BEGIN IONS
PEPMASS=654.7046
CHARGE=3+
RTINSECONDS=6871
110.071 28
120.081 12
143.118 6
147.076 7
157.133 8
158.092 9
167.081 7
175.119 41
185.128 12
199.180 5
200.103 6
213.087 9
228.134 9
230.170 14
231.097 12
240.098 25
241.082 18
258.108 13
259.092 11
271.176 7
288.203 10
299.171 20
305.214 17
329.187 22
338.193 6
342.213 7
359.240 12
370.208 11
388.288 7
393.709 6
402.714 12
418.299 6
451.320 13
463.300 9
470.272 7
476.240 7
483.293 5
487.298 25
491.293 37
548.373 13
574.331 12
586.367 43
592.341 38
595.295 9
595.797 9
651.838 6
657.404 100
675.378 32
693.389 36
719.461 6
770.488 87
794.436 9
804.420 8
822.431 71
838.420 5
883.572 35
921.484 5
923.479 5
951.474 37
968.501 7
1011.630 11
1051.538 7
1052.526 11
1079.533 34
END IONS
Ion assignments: 157.133 [internal-LA-CO]; 158.092 [y1-NH3]; 175.119 [y1]; 185.128 [internal-LA]; 200.103 [internal-QA]; 213.087 [internal-TE-H2O]; 228.134 [internal-VQ]; 231.097 [internal-TE]; 240.098 [internal-EQ-H2O]; 241.082 [internal-EE-H2O]; 258.108 [internal-EQ]; 259.092 [internal-EE]; 271.176 [y2-NH3]; 288.203 [y2]; 299.171 [internal-AVQ]; 305.214 [intact tag]; 342.213 [y3-NH3]; 359.240 [y3]; 370.208 [internal-AVQA]; 463.300 [a1]; 470.272 [y4-NH3]; 487.298 [y4]; 491.293 [b1]; 574.331 [b2-H2O]; 586.367 [y5]; 592.341 [b2]; 657.404 [y6]; 675.378 [b3-H2O]; 693.389 [b3]; 770.488 [y7]; 794.436 [a4]; 804.420 [b4-H2O]; 822.431 [b4]; 883.572 [y8]; 923.479 [a5]; 951.474 [b5]; 1011.630 [y9]; 1051.538 [a6]; 1079.533 [b6]
Rank 1: (+304.21)-WTTEEQLLAVQAIR - firm
Mods: a TMTpro tag on the N-terminus
Molecular formula: C82[13C]7H145N21[15N]2O26
Calculated monoisotopic mass: 1961.0907 Da
Error: +0.7 ppm
Bonds covered: 13 of 13
Protein: REST corepressor 1 (RCOR1, Q9UKL0)
Taxon: Homo sapiens
Neutral mass: 1961.092 Da
Order not fixed by the main ion series: none

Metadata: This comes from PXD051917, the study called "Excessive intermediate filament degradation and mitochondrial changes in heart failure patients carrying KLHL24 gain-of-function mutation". The sample was sourced from Homo sapiens. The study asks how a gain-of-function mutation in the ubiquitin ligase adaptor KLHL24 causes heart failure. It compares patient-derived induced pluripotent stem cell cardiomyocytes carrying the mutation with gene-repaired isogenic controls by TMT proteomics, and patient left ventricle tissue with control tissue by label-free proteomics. Enzyme: trypsin. Tandem mass spectra were obtained on Orbitrap Exploris 480 by means of HCD fragmentation.